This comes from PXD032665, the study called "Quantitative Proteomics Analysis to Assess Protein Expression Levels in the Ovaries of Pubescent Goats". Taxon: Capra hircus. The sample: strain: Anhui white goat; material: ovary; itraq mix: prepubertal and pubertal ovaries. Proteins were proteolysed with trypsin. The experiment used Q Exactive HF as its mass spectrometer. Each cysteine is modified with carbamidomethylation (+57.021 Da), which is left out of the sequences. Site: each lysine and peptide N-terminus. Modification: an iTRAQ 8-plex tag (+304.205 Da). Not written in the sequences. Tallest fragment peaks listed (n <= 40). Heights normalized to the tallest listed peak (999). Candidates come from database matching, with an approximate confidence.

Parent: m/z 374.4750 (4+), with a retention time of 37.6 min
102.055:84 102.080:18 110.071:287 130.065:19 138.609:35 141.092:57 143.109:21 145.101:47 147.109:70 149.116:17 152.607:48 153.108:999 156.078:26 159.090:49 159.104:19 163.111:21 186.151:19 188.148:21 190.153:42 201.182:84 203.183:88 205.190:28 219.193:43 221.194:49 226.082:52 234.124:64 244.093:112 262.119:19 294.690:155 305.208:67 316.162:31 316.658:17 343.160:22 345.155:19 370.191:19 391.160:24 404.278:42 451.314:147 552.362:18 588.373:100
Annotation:
| m/z | ion |
|---|---|
| 451.314 | y1 |
| 588.373 | y2 |
| 294.690 | y2++ |
| 404.278 | b1 |
| 391.160 | ENF internal |
| 102.055 | imm(E) |
| 110.071 | imm(H) |
Sequence: VENFIHK
Match probability: 0.90
Chemical formula: C55[13C]14H111N17[15N]2O17 | Matched intensity: 27% | Cleavages seen: 3 of 6 | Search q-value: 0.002 | Protein match: Phosphatidylinositol transfer protein alpha isoform (PITPNA, A0A452FC08) | Residues: 207-213 | Organism: Capra hircus | Neutral mass: 1493.871 Da | Residues the ladder does not order: E2-I5